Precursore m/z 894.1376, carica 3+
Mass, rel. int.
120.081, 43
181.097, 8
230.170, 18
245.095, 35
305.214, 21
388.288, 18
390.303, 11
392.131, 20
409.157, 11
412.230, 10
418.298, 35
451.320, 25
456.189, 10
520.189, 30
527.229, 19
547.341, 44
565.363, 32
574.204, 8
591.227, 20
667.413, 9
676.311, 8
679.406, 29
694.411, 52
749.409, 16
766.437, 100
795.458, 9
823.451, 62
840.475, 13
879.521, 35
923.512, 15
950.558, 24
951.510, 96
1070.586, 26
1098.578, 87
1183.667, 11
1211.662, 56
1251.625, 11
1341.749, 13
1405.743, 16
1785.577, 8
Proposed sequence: (tmtpro)-IEFEQFLPM(ox)M(ox)QAISNNK(tmtpro) (prob. 99%)
Mods: a TMTpro tag on the N-terminus, oxidation on M9, oxidation on M10 and a TMTpro tag on K17 | Elemental formula: C107[13C]14H192N24[15N]4O35S2 | Intensity explained: 85% | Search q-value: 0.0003 | Measured neutral mass: 2679.391 Da | Order not shown by the fragments: P8-Q11
Annotation: {"immonium F": 120.081, "internal PM(ox)": 245.095, "intact tag": 305.214, "a1": 390.303, "internal PM(ox)M(ox)": 392.131, "b1": 418.298, "y1": 451.320, "internal PM(ox)M(ox)Q": 520.189, "b2": 547.341, "y2": 565.363, "internal PM(ox)M(ox)QA": 591.227, "y3": 679.406, "b3": 694.411, "y4-NH3": 749.409, "y4": 766.437, "a4": 795.458, "b4": 823.451, "y5": 879.521, "a5": 923.512, "y6": 950.558, "b5": 951.510, "a6": 1070.586, "b6": 1098.578, "a7": 1183.667, "b7": 1211.662, "y10-CH4SO": 1405.743}

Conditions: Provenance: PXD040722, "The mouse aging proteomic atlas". The sample under study is from Mus musculus. Sample conditions: strain: C57BL/6J; genotype: wild type; mixed in run: ages 6, 15, 24 and 30 months. Enzyme: trypsin. Tandem mass spectra were obtained on Orbitrap Fusion Lumos.